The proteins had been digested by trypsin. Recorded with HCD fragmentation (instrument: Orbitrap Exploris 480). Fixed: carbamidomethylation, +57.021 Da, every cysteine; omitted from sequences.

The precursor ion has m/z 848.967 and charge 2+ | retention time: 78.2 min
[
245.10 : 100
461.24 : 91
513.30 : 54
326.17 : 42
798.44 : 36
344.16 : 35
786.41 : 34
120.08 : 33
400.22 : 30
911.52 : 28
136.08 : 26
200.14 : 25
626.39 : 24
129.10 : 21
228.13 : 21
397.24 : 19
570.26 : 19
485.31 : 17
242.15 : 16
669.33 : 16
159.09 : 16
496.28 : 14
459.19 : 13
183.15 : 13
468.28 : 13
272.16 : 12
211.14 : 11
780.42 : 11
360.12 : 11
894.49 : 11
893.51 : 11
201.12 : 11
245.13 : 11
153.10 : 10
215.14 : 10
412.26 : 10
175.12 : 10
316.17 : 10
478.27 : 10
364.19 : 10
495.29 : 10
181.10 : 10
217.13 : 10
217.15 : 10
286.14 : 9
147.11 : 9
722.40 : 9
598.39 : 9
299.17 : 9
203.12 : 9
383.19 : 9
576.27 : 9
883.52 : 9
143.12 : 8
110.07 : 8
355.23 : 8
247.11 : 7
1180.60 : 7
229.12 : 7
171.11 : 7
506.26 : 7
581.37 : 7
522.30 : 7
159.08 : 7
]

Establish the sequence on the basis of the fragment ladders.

Precursor: m/z 848.967; charge: 2+; neutral mass: 1695.919 Da.

y ladder (C-terminus first), start = water + proton (19.018):
y2 217.15: +198.13 = a gap consistent with V + V
y3 364.19: +147.04 = M(+15.99)
y4 461.24: +97.05 = P
y5 576.27: +115.03 = D
y7 786.41: +210.14 = a gap consistent with L/I + P
Interval from the last y ion to the full peptide (MH+): 910.52 = a gap, not read here

b series read N-terminus first; origin at a proton (1.007):
b2 159.08: +158.07 = a gap consistent with A + S, or G + T
b3 272.16: +113.08 = L/I
b4 400.22: +128.06 = Q
b5 513.30: +113.08 = L/I
b6 626.39: +113.09 = L/I
b8 798.44: +172.05 = a gap consistent with D + G
b9 911.52: +113.08 = L/I

Combined: (158.07 Da)LQLL(172.05 Da)L(210.14 Da)DPM[+15.9949](198.13 Da). These steps give only the mass of each gap. I and L are not distinguished.

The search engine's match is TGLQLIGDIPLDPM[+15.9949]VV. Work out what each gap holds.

TG weighs 158.069, for the gap of 158.07.
GD weighs 172.048, for the gap of 172.05.
PL weighs 210.137, for the gap of 210.14.
VV weighs 198.137, for the gap of 198.13.
Whole peptide: calculated 1695.912 Da, measured 1695.919.

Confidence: high, 99%
Peak labels: 159.08: b2 | 217.15: y2 | 272.16: b3 | 286.14: int. IGD | 299.17: int. GLQ | 326.17: int. DIP | 344.16: int. PM[+15.9949]V | 355.23: int. LQL | 360.12: int. DPM[+15.9949] | 364.19: y3 | 383.19: b4-NH3 | 397.24: y4-CH4SO | 400.22: b4 | 412.26: int. GLQL | 459.19: int. DPM[+15.9949]V | 461.24: y4 | 485.31: a5 | 495.29: b5-H2O | 496.28: b5-NH3 | 513.30: b5 | 570.26: int. PLDPM[+15.9949] | 576.27: y5 | 598.39: a6 | 626.39: b6 | 669.33: int. PLDPM[+15.9949]V | 780.42: b8-H2O | 786.41: y7 | 798.44: b8 | 893.51: b9-H2O | 894.49: b9-NH3 | 911.52: b9